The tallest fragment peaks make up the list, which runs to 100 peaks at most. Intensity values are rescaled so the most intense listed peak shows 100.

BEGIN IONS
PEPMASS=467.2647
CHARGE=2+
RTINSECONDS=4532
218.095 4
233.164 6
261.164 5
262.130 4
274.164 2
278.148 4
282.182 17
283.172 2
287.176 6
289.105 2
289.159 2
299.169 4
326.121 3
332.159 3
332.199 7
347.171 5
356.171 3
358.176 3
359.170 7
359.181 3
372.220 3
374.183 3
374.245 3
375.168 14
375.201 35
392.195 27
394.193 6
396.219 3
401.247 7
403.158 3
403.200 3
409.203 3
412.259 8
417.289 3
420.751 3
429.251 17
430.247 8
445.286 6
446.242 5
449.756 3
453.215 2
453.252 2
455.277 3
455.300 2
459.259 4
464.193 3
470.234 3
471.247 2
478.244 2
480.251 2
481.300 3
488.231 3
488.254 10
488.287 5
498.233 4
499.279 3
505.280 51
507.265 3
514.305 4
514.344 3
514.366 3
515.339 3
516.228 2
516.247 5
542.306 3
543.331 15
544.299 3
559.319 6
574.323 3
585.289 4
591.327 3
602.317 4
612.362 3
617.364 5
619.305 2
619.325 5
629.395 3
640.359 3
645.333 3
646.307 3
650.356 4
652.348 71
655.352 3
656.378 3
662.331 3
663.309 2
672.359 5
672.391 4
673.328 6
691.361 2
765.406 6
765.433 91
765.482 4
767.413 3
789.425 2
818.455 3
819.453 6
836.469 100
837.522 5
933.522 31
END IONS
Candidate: PALFINMK (prob. 0.99)
Modifications: none | Elemental formula: C44H72N10O10S | Theoretical neutral mass: 932.5154 Da | Explained intensity: 60% | Bonds covered: 6 of 7 | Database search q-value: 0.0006 | Peptide ends: one end was not made by the enzyme | Stretches of unproven order: M7-K8
Assignments: 836.469: y7+, 765.433: y6+, 652.348: y5+, 505.280: y4+, 375.201: internal-FIN, 933.522: precursor+, 392.195: y3+, 429.251: b4+, 282.182: b3+, 375.168: y3-NH3+, 488.254: y4-NH3+, 332.199: internal-ALF, 488.287: internal-LFIN, 656.378: b6+, 374.245: internal-LFI, 374.183: y3-H2O+

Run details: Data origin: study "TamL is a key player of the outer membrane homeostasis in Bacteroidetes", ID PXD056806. Species sampled: Flavobacterium johnsoniae. The sample was digested using trypsin. The spectra were recorded on timsTOF Pro.